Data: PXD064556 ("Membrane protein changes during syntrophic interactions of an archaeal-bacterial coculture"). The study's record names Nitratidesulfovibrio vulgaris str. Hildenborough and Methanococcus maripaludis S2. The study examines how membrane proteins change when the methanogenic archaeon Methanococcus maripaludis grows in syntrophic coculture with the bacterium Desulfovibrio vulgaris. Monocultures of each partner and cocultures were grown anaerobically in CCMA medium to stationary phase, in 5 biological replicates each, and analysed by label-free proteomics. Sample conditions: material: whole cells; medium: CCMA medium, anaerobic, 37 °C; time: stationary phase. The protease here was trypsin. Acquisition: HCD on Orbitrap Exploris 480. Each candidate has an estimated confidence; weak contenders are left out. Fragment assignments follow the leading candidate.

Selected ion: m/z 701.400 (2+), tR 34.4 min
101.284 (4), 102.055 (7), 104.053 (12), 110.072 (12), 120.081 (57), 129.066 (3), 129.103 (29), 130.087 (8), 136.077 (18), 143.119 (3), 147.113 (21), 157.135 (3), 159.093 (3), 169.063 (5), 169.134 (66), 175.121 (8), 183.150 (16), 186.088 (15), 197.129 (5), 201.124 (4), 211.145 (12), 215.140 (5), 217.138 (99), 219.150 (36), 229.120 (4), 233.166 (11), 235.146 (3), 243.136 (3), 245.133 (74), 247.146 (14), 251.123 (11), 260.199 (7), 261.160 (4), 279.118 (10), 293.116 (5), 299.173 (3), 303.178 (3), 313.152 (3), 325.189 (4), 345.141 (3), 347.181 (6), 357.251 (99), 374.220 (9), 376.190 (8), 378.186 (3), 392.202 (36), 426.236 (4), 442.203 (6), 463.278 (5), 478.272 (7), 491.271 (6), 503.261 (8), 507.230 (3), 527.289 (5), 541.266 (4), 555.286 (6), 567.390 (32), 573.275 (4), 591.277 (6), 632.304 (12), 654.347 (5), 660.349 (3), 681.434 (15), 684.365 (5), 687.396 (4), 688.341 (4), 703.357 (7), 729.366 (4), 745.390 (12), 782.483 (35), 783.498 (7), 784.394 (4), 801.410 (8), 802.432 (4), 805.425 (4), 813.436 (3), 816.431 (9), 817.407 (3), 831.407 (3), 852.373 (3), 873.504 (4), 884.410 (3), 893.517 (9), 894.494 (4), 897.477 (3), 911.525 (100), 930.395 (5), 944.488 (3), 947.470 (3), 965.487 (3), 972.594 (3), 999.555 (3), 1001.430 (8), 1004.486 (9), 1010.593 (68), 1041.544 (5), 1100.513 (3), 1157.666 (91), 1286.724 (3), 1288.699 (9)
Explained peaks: 147.113 y1, 260.199 y2, 357.251 y3, 567.390 y5, 681.434 y6, 782.483 y7, 911.525 y8, 1010.593 y9, 1157.666 y10, 1288.699 y11, 245.133 b2, 392.202 b3, 491.271 b4, 129.103 y1-H2O, 130.087 y1-NH3, 893.517 y8-H2O, 894.494 y8-NH3, 703.357 b6-H2O, 217.138 a2, 463.278 a4, 183.150 internal-PI-CO, 201.124 internal-VE-CO, 211.145 internal-PI, 219.150 internal-FV-CO, 229.120 internal-VE, 247.146 internal-FV, 251.123 internal-MF-CO, 279.118 internal-MF, 313.152 internal-TNP, 325.189 internal-NPI, 345.141 internal-ETN, 376.190 internal-FVE, 378.186 internal-MFV, 426.236 internal-TNPI, 507.230 internal-MFVE, 102.055 immonium E, 104.053 immonium M, 120.081 immonium F
Candidate sequences: {"LMFVETNPIPIK": "almost certain"}
Mods: none
Chemical formula: C66H108N14O17S
Explained intensity: 71%
Organism: Methanococcus maripaludis
Likely co-fragmented peptide: SDAYGHGLEAVGMALEAEGAR (3+), giving 175.121 y1, 303.178 y3, 503.261 y5, 632.304 y6, 745.390 y7, 930.395 b9, 947.470 y9, 1004.486 y10, 1100.513 b11